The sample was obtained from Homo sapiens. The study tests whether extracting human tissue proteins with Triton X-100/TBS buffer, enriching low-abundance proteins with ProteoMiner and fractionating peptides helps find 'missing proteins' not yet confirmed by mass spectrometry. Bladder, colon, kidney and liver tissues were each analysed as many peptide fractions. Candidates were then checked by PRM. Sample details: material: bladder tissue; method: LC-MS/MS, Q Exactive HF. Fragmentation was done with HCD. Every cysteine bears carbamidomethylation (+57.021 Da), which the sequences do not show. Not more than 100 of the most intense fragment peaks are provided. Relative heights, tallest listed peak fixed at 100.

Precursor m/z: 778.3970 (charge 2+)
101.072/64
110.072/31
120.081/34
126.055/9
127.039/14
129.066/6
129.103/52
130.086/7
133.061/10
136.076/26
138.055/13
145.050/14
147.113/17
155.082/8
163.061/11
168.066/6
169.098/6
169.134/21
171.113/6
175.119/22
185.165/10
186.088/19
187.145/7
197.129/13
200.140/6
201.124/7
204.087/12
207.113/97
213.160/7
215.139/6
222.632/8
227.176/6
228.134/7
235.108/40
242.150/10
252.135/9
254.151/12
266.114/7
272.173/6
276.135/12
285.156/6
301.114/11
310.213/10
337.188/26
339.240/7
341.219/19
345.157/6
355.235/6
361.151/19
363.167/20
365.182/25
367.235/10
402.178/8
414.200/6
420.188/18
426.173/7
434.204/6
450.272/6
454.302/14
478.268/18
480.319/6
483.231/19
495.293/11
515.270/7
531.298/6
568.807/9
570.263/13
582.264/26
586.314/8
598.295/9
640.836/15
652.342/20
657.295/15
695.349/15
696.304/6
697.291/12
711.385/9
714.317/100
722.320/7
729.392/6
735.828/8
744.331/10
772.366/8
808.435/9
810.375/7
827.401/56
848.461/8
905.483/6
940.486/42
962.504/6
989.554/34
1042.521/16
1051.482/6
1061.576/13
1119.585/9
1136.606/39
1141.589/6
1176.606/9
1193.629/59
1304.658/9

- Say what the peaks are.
  y1: 133.061
y5: 483.231
y6: 570.263
y7: 657.295
y8: 714.317
y9: 827.401
y9(2+): 414.200
y10: 940.486
y12: 1136.606
y12(2+): 568.807
y13: 1193.629
b2: 235.108
b3: 363.167
b4: 420.188
b7: 729.392
y8-18: 696.304
y8-17: 697.291
y9-17: 810.375
y12-17: 1119.585
y13-17: 1176.606
y14-17: 1304.658
y14-18(2+): 652.342
b3-18: 345.157
b4-18: 402.178
b6-18: 598.295
b7-18: 711.385
a2: 207.113
internal GP: 155.082
internal PV-28: 169.134
internal IG: 171.113
internal VL-28: 185.165
internal QG: 186.088
internal PV: 197.129
internal VL: 213.160
internal LI: 227.176
internal GPV: 254.151
internal FQ: 276.135
internal PVL: 310.213
internal GPVL: 367.235
internal PVLIG: 480.319
imm. Q: 101.072
imm. H: 110.072
imm. F: 120.081

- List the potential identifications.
  SFQGPVLIGSSHGGVN
Assignment confidence: 99%

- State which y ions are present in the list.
  y1, y5, y6, y7, y8, y9, y10, y12 and y13.

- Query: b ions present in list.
  b2, b3, b4 and b7.